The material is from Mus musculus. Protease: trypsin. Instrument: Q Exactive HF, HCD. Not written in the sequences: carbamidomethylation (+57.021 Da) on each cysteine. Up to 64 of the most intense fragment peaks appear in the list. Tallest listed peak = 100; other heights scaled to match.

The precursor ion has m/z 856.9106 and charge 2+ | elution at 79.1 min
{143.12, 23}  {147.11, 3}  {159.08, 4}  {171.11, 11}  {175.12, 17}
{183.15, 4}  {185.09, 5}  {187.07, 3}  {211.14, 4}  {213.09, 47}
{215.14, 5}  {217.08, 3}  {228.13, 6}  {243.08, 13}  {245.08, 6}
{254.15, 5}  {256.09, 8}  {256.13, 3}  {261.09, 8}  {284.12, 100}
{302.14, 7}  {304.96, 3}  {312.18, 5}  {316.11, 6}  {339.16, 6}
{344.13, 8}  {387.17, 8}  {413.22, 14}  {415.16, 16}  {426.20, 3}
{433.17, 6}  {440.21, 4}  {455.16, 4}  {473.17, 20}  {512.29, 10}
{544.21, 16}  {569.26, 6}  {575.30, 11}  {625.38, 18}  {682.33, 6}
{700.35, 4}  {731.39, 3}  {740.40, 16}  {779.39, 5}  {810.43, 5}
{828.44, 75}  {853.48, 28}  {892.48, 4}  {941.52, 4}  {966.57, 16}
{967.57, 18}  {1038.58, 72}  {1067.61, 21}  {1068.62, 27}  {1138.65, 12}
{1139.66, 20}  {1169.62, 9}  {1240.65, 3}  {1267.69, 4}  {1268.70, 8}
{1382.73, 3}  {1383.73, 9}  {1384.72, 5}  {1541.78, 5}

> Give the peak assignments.
284.12,internal-PDA
828.44,y8+
1038.58,y10+
473.17,b4+
415.16,internal-MPDA
544.21,b5+
243.08,b2-H2O+
575.30,y5+
1169.62,y11+
261.09,b2+
344.13,internal-MPD
569.26,internal-PGVGEE
316.11,internal-GEE
254.15,internal-PGV
810.43,y8-H2O+
440.21,internal-PGVGE
941.52,y9+
455.16,b4-H2O+
731.39,y7+
1240.65,y12+
147.11,y1+

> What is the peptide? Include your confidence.
(+42.01)-SMPDAMPLPGVGEELK
Posterior probability: 99%
Likely also present: GIGTDEATIIDIVTHR/2 at m/z 855.95, with b2+ 171.11, y1+ 175.12, b3+ 228.13, y3+ 413.22, y4+ 512.29, y5+ 625.38, y6+ 740.40, y7+ 853.48, y8+ 966.57, y9+ 1067.61, y10+ 1138.65, y11+ 1267.69